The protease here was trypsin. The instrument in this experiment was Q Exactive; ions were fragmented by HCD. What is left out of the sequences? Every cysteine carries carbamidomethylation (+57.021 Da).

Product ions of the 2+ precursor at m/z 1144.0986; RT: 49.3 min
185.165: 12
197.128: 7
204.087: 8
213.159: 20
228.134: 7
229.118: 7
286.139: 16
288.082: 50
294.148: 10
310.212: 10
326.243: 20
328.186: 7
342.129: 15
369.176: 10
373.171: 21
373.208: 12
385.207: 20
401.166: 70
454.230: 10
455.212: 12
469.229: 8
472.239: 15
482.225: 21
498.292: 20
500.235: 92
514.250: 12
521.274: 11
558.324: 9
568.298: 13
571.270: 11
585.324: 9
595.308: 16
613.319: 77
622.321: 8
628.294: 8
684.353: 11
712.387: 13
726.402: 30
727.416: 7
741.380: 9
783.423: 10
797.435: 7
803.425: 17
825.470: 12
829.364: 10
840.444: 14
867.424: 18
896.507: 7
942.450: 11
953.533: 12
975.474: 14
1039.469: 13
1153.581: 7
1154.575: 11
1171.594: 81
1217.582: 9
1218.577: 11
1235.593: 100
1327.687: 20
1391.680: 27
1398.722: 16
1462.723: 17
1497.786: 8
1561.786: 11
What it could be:
1) DGDLVIIVAGVPVGDSGTTNLM[Oxidation]K (0.99)
Modified residues: oxidation on M22
Formula: C98H167N25O35S
Precursor mass error: +2.2 ppm
Cleavages seen: 14 of 22
Peaks accounted for:
1235.593	y(12)
500.235	b(5)
1171.594	y(12)-CH4SO
613.319	b(6)
401.166	b(4)
288.082	b(3)
726.402	b(7)
1391.680	y(14)
373.171	a(4)
482.225	b(5)-H2O
1327.687	y(14)-CH4SO
385.207	GDLV internal
326.243	LVI internal
213.159	LV internal
867.424	y(8)
1462.723	y(15)
803.425	y(8)-CH4SO
286.139	GDL internal
595.308	b(6)-H2O
1398.722	y(15)-CH4SO
472.239	a(5)
975.474	y(10)-CH4SO
1039.469	y(10)
825.470	b(8)
953.533	b(10)
185.165	LV-CO internal
521.274	y(4)
1218.577	y(12)-H2O isotope
1561.786	y(16)
369.176	PVGD internal
294.148	y(2)
1217.582	y(12)-H2O
585.324	a(6)
558.324	y(5)-CH4SO
1497.786	y(16)-CH4SO
622.321	y(5)
896.507	b(9)
229.118	DL internal
328.186	DLV internal
197.128	VP internal
228.134	NL internal